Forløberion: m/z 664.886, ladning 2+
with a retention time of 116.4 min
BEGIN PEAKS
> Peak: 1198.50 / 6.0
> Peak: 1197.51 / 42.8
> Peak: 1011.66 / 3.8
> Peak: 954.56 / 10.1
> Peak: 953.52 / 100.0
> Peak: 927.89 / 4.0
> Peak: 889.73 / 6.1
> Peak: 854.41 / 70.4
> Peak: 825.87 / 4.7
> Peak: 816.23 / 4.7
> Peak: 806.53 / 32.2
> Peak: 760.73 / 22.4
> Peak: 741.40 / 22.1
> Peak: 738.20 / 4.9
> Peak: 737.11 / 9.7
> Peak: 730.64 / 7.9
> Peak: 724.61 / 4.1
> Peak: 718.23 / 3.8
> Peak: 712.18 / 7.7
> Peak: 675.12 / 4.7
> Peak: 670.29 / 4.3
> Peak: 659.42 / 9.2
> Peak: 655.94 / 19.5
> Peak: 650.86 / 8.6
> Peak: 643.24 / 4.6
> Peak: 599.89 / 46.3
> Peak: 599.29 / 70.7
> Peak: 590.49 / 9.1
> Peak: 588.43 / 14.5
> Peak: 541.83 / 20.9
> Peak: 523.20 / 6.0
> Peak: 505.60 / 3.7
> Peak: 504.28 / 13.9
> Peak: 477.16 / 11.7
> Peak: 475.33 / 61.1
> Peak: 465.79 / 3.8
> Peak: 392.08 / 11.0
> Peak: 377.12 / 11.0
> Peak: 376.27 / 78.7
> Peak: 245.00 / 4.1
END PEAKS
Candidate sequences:
#1 (+229.16)-SGITAFM(+15.99)K(+229.16) | high, 90%
#2 (+229.16)-SGTIAFM(+15.99)K(+229.16) | very low, 5%
The peaks leave doubt about the order of one residue pair.
Molecular formula: C54[13C]8H103N11[15N]2O16S
Source protein: Zinc finger protein ZFAT (ZFAT, Q9P243)
Location: 710-717
Observed mass: 1327.757 Da
Order not shown by the fragments: S1-T4
Ions assigned, assuming the first:
y1 376.27
y1+i 377.12
y2 523.20
b4 588.43
parent-H2O(2+) 655.94
b5 659.42
y3 670.29
y4 741.40
b6 806.53
b7 953.52
b7+i 954.56

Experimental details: Sample from Homo sapiens. Sample conditions: fraction: 18. Cleavage enzyme: trypsin. Run on Orbitrap Fusion Lumos, fragmented with CID. The fragment scans are low resolution (about ±0.5 m/z).